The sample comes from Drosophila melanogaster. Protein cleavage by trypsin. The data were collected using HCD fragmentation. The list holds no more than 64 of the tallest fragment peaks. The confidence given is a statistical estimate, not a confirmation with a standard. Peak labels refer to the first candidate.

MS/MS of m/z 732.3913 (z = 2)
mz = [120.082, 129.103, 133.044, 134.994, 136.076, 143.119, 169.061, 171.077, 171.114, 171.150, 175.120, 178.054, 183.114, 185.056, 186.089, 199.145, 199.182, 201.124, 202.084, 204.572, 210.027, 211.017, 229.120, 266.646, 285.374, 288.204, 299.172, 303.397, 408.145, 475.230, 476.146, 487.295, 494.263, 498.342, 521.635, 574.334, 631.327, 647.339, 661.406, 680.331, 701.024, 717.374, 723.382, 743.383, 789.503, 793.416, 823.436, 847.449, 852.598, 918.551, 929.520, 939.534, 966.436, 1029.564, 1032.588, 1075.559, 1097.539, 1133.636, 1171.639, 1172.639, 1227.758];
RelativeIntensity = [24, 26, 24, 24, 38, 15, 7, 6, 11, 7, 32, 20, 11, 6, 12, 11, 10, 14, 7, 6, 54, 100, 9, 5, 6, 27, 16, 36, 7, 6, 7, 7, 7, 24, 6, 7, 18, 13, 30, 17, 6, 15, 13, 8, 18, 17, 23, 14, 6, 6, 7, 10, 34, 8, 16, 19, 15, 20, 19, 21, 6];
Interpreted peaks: 133.044 (imm(C(cam))), 136.076 (imm(Y)), 143.119 (a2+), 171.114 (b2+), 175.120 (y1+), 288.204 (y2+), 487.295 (int(YPIL)), 498.342 (y4+), 647.339 (y10++), 661.406 (y5+), 723.382 (parent-H2O++), 789.503 (y6+), 918.551 (y7+), 966.436 (b8+), 1032.588 (y8+), 1133.636 (y9+)
Sequence: GLC[Carbamidomethyl]TNEKYPILR 99%
Mods: carbamidomethylation on C3
Formula: C64H106N18O19S
Calculated mass: 1462.7602 Da
Backbone bonds with an ion: 9 of 11
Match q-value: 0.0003
Protein: Imaginal disk growth factor 6 (Idgf6, Q23997)
Protein's organism: Drosophila melanogaster
Measured neutral mass: 1462.768 Da
Order taken from the database: G1-L2, P9-I10